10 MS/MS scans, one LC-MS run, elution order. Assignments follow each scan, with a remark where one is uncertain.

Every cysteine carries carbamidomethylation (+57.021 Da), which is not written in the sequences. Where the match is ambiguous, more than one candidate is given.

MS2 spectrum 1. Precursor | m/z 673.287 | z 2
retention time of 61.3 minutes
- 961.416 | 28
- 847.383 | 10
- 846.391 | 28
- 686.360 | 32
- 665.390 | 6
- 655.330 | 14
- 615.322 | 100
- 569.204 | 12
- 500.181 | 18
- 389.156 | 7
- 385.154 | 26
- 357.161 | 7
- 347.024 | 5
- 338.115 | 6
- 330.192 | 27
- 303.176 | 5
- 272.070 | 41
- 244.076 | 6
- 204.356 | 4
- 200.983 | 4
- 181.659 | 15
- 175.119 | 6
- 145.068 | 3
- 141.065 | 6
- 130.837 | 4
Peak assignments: 175.119 is y1; 244.076 is a2; 272.070 is b2; 357.161 is a3; 385.154 is b3; 500.181 is b4; 615.322 is y5; 686.360 is y6; 846.391 is y7; 961.416 is y8
Proposed sequence: CQ[Ammonia-loss]LDCAPQTNR
Posterior probability: 0.75

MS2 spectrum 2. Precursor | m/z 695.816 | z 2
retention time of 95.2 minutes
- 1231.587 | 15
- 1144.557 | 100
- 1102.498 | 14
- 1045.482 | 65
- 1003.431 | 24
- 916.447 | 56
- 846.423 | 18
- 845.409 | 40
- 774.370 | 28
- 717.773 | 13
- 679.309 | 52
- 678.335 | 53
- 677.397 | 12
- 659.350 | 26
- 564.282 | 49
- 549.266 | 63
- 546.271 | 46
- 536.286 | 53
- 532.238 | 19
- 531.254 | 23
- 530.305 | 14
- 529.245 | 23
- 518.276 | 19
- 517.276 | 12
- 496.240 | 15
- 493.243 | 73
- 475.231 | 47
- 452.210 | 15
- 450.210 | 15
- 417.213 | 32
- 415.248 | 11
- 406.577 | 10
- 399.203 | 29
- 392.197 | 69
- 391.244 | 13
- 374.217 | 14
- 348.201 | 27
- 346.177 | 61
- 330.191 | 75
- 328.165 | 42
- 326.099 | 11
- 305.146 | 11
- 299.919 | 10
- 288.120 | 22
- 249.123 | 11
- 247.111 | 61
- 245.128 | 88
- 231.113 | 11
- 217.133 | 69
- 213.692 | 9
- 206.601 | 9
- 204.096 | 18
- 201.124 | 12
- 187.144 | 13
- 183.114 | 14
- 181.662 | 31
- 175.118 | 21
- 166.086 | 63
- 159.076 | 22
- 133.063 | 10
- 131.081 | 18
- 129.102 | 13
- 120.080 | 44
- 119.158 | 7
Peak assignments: 129.102 is y1-H2O; 131.081 is a2; 159.076 is b2; 288.120 is b3; 496.240 is y4; 549.266 is y5-H2O; 1003.431 is y9; 1102.498 is y10
Proposed sequence: SAEVDASYAAYDK at M+1
Posterior probability: 0.55

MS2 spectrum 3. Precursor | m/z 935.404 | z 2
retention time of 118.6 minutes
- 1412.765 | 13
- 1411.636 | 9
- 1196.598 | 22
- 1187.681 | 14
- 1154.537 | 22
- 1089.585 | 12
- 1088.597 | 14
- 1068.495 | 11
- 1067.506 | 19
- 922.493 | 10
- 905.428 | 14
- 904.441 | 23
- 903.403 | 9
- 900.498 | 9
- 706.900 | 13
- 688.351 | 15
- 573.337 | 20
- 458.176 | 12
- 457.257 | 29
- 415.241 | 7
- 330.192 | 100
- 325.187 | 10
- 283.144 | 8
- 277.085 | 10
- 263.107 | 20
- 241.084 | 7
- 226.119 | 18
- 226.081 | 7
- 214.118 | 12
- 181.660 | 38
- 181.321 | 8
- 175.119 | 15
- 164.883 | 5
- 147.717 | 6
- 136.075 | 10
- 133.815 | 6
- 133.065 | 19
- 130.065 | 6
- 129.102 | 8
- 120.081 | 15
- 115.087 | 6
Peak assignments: 120.081 is F immonium; 136.075 is Y immonium; 175.119 is y1; 283.144 is a2; 458.176 is b3; 573.337 is y5; 904.441 is y8; 1067.506 is y9; 1154.537 is y10; 1411.636 is y12
Proposed sequence: FYM[Oxidation]EQSYSEDGDLIR at M+1
Posterior probability: 0.99
Elemental formula: C81H117N19O30S

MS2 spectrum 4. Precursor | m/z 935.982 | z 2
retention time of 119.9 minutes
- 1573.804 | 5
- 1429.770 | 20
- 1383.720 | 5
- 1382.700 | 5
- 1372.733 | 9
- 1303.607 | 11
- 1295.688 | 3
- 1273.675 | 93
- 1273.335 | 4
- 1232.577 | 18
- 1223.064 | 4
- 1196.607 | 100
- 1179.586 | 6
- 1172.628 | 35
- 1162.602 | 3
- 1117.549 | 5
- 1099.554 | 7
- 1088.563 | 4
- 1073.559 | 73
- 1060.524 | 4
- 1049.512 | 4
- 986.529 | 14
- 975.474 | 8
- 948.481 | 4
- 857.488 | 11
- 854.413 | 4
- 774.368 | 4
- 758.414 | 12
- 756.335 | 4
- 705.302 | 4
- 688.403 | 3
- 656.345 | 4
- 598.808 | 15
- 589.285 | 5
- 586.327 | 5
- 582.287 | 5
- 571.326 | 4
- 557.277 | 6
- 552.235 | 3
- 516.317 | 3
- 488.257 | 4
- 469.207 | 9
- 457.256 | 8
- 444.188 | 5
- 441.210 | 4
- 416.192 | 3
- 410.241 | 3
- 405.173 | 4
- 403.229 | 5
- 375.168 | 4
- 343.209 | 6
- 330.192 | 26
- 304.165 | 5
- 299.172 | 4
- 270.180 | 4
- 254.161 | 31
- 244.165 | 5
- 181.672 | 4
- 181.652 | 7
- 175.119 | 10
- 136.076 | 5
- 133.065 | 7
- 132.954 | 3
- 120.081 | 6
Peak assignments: 175.119 is y1; 270.180 is b3; 343.209 is y3; 375.168 is int. VGAM[Oxidation]; 488.257 is b5; 557.277 is b6-H2O; 586.327 is y6; 598.808 is y11++; 656.345 is b7-H2O; 1099.554 is y10; 1179.586 is y11-NH3; 1196.607 is y11; 1295.688 is y12; 1382.700 is y13
Proposed sequence: LVGAM[Oxidation]SVPPTWEGSVPAR at M+1
Posterior probability: 0.90
Elemental formula: C83H132N22O25S

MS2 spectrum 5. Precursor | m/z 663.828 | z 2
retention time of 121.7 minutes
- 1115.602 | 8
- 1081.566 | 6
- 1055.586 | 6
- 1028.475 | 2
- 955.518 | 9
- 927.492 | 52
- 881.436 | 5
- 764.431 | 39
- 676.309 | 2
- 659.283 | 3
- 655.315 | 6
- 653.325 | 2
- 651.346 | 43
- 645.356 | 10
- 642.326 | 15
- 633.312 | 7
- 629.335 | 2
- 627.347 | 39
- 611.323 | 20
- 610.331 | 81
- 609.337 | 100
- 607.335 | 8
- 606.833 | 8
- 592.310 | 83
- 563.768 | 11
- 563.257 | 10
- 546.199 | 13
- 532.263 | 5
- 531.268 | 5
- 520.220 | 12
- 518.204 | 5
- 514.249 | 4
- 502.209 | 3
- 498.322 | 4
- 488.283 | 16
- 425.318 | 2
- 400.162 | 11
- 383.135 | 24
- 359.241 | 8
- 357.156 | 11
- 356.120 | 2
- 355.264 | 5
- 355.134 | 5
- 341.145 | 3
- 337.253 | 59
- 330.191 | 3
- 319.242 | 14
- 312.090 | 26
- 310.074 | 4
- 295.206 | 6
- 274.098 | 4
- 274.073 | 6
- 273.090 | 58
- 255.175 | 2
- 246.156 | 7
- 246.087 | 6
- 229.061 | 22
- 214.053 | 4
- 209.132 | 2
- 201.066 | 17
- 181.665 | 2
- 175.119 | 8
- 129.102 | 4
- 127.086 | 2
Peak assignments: 175.119 is y1; 653.325 is y5; 655.315 is b6-H2O; 881.436 is y7; 1028.475 is y8
Proposed sequence: LSPM[Oxidation]DLESVYR at M+1
Posterior probability: 0.60

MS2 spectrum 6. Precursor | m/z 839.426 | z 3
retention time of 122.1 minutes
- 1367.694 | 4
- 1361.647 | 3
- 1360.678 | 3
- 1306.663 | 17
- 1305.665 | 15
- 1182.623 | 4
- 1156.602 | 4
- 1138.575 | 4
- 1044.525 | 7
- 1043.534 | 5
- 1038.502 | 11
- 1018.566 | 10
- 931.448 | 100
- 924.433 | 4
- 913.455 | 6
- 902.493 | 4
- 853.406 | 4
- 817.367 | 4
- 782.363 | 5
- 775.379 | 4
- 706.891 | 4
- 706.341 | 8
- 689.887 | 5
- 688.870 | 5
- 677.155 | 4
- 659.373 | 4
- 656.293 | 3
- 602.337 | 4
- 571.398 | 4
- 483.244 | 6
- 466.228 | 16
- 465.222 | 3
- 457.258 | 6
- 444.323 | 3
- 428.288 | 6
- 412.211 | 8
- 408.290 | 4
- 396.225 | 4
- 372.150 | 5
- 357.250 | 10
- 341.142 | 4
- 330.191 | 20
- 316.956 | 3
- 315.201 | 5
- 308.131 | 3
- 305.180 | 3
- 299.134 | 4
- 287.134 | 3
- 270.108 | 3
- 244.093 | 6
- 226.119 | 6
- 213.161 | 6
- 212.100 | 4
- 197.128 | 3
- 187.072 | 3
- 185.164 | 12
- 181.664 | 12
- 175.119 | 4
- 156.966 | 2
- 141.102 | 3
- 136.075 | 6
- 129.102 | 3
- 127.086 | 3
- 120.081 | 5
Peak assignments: 129.102 is y1-H2O; 185.164 is a2; 187.072 is int. GE; 213.161 is b2; 226.119 is int. PQ; 270.108 is int. GPD; 305.180 is y3; 396.225 is int. IPQG; 466.228 is y9++; 602.337 is b5; 706.341 is y7; 817.367 is y8-NH3; 913.455 is y9-H2O; 931.448 is y9; 1043.534 is b10; 1044.525 is y10; 1138.575 is b11-H2O; 1156.602 is b11; 1360.678 is y14
Proposed sequence: VLW[Trp->Kynurenin]QAAGPDTISGATIPQGEQSTGK
Posterior probability: 0.35

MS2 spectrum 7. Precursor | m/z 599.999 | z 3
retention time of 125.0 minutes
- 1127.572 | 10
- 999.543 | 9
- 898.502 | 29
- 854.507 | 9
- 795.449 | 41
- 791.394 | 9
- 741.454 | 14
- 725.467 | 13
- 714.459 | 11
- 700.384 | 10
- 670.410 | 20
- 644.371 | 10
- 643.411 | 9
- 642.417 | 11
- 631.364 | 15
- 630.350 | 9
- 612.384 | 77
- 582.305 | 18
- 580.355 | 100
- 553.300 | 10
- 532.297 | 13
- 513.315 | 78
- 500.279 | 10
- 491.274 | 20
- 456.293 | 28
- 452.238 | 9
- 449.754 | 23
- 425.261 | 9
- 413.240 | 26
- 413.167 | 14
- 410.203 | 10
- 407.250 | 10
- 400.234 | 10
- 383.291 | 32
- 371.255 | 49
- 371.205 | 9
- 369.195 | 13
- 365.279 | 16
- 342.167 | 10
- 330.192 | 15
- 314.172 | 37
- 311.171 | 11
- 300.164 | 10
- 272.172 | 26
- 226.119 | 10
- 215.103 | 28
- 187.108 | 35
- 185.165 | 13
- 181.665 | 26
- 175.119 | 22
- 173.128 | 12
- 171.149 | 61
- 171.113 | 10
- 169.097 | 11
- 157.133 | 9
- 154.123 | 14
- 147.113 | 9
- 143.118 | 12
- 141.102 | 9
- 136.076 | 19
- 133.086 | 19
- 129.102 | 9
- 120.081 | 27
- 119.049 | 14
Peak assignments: 175.119 is y1; 187.108 is a2; 215.103 is b2; 314.172 is b3; 413.240 is b4; 456.293 is y4; 513.315 is y5; 612.384 is y6; 725.467 is y7; 854.507 is y8
Proposed sequence: DVVVVSASGEEIVGPIAR at M+1
Posterior probability: 0.99
Elemental formula: C78H133N21O27

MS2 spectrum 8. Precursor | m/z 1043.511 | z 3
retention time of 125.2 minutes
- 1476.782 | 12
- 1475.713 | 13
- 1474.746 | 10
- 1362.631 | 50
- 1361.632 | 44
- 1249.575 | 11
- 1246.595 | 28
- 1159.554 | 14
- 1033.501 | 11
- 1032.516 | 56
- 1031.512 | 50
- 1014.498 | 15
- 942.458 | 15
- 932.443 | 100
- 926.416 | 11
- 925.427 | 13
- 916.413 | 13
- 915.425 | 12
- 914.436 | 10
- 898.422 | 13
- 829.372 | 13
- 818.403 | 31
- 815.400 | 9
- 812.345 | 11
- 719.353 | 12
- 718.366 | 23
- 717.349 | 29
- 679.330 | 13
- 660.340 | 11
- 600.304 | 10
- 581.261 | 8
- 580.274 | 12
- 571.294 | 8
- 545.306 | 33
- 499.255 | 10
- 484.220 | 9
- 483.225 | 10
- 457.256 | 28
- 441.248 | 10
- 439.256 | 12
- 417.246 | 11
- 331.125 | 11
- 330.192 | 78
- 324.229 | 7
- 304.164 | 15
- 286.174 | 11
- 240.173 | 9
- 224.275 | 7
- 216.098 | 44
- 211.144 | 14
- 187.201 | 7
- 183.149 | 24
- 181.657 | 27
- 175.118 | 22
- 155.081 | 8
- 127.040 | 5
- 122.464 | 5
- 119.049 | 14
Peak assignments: 155.081 is int. GP; 175.118 is y1; 183.149 is int. PI-CO; 211.144 is int. PI; 216.098 is b2; 304.164 is y2; 324.229 is int. PIL; 331.125 is int. ENS; 417.246 is y3; 439.256 is int. PILD; 483.225 is b5-H2O; 545.306 is y4; 571.294 is y10-H2O++; 600.304 is b6; 660.340 is y5; 717.349 is y6; 812.345 is b8-NH3; 818.403 is y7; 829.372 is b8; 914.436 is y8-H2O; 915.425 is y8-NH3; 925.427 is b9-NH3; 932.443 is y8; 942.458 is b9; 1014.498 is y9-NH3; 1031.512 is y9; 1032.516 is y9 iso1; 1159.554 is y10; 1246.595 is y11; 1361.632 is y12; 1362.631 is y25-NH3++
Proposed sequence: TNIGDVNDIIENSGPILDSQVNTGDQIER at M+2
Posterior probability: 0.90
Competing matches: TNIGDVNDIIEN[Deamidated]SGPILDSQVNTGDQIER at M+1 - 0.05
The extra dalton could be deamidation or an isotope peak.
Elemental formula: C129H212N38O52

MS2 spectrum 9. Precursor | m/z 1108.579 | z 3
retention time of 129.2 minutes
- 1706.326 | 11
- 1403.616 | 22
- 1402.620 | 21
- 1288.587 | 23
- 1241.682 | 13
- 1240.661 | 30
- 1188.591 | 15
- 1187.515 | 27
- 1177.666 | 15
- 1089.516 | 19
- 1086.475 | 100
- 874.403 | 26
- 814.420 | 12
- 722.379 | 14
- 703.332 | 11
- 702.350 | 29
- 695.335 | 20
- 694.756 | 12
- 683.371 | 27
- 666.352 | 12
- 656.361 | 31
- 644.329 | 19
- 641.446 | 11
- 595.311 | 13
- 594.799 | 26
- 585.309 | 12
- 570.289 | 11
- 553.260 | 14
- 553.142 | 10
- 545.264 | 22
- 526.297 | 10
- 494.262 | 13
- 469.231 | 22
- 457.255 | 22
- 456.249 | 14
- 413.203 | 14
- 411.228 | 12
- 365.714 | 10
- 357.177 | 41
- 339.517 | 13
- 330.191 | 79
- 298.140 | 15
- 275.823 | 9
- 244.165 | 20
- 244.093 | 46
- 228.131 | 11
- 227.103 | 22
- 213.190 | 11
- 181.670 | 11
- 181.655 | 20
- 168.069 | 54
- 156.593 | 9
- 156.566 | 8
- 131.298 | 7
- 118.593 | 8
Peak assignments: 244.165 is y2; 298.140 is b3; 656.361 is y6; 695.335 is b8; 1089.516 is b12; 1188.591 is b13; 1240.661 is y12
Proposed sequence: APEPAASAPPEAVVEVPELEVPAM[Oxidation]GVLPTVDPK at M+1
Posterior probability: 0.60

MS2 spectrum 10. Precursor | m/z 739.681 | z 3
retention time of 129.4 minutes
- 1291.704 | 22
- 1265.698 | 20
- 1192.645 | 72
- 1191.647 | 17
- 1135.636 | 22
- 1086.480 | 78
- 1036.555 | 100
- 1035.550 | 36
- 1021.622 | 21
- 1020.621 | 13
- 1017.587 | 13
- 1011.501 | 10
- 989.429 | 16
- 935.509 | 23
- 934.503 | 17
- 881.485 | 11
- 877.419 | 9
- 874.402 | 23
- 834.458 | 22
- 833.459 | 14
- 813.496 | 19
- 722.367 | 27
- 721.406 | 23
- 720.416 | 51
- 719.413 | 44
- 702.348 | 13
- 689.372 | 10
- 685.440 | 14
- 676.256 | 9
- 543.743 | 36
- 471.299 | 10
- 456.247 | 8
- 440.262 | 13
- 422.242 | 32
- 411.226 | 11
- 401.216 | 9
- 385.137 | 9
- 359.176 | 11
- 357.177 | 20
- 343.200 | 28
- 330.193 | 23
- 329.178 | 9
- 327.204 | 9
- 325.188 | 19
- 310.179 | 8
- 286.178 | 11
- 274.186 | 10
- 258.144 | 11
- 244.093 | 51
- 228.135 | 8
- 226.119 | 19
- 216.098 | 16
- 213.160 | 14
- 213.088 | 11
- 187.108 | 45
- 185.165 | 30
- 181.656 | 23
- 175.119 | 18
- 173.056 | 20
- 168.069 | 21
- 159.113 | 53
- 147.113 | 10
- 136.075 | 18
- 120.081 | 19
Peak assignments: 136.075 is Y immonium; 147.113 is y1; 173.056 is b2; 216.098 is a3; 244.093 is b3; 310.179 is y2; 327.204 is int. LVN; 357.177 is b4; 359.176 is int. NLM; 385.137 is int. PDGD; 411.226 is y3; 456.247 is b5; 543.743 is y9++; 676.256 is int. PDGDYQ; 702.348 is y5; 874.402 is y7; 989.429 is y8; 1011.501 is b10-H2O; 1086.480 is y9
Proposed sequence: DGALVNLMNTTPDGDYQTYK at M+1
Posterior probability: 0.99
Elemental formula: C95H146N24O35S

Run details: Sample origin: Mycobacterium tuberculosis H37Rv. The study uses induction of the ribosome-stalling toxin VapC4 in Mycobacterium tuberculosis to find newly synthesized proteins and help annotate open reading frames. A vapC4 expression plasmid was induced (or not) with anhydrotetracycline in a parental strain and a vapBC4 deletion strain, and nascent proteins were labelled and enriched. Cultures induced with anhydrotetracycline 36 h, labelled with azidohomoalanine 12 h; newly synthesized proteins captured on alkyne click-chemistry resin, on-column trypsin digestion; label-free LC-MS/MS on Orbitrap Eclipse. Protein cleavage by trypsin. The data come from Orbitrap Eclipse.